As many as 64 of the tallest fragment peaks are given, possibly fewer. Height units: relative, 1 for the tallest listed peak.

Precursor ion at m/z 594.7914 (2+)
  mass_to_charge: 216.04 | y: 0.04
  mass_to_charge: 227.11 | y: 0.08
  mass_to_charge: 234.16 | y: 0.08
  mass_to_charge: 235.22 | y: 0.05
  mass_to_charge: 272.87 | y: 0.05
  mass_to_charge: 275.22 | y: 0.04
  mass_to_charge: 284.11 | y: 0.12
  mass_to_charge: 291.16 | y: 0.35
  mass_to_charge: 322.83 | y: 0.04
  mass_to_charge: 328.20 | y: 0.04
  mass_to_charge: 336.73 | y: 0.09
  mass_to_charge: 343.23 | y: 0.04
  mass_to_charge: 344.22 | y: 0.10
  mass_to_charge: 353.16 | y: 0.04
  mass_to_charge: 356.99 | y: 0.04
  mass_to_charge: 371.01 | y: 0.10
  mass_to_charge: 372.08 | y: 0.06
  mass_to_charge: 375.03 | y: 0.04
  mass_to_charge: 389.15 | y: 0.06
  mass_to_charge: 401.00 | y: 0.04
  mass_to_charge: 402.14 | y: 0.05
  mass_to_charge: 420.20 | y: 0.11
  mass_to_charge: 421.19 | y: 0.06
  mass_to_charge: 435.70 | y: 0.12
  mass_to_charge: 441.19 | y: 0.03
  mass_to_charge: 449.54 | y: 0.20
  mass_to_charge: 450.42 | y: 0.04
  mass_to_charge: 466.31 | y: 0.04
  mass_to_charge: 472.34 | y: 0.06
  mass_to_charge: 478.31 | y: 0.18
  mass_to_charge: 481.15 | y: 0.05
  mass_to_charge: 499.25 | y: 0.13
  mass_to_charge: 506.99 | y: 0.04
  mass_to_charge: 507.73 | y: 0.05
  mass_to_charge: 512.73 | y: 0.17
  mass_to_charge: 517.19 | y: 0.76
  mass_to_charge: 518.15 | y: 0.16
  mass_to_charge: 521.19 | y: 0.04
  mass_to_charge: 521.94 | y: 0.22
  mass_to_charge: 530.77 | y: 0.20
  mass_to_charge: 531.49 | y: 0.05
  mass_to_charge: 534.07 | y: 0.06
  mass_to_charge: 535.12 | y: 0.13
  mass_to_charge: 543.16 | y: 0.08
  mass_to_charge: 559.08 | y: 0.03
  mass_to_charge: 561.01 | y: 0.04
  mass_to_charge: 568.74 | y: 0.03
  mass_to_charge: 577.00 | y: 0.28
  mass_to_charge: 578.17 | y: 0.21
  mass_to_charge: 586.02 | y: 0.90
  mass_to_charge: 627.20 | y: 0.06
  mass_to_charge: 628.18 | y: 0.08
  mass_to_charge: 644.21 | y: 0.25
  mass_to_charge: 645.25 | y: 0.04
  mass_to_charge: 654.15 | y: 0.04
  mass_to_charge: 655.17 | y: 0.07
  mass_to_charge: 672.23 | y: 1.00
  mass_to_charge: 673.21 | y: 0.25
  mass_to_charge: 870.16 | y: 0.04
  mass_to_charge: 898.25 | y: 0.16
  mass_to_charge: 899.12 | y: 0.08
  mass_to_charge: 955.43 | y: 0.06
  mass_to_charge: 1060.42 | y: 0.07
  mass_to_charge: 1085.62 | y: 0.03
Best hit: RNTYHPEGSK (0.99)
Elemental formula: C50H77N17O17 | Calculated monoisotopic mass: 1187.5683 Da | Explained intensity: 61% | Backbone bonds with an ion: 6 of 9 | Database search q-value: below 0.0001 | Observed mass: 1187.568 Da
Peak identities: y2-18 216.04, y2 234.16, y3 291.16, b5^2 336.73, a3 344.22, y4-18 402.14, y4 420.20, b8^2 478.31, y5-18 499.25, y5 517.19, b9^2 521.94, b4 535.12, p-18^2 586.02, a5 644.21, b5-17 655.17, b5 672.23, b5 isotope 673.21, b7 898.25, b7 isotope 899.12, b8 955.43

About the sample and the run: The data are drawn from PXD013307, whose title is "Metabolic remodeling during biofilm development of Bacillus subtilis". Organism(s): Bacillus subtilis subsp. subtilis NCIB 3610 = ATCC 6051 = DSM 10. Recorded for this sample: strain: NCIB 3610; material: pellicle biofilm cells; time: 32 h. The protein sample was treated with trypsin for digestion. Fragmentation type: HCD. Fragments were measured at unit resolution, so match them within 0.5 m/z.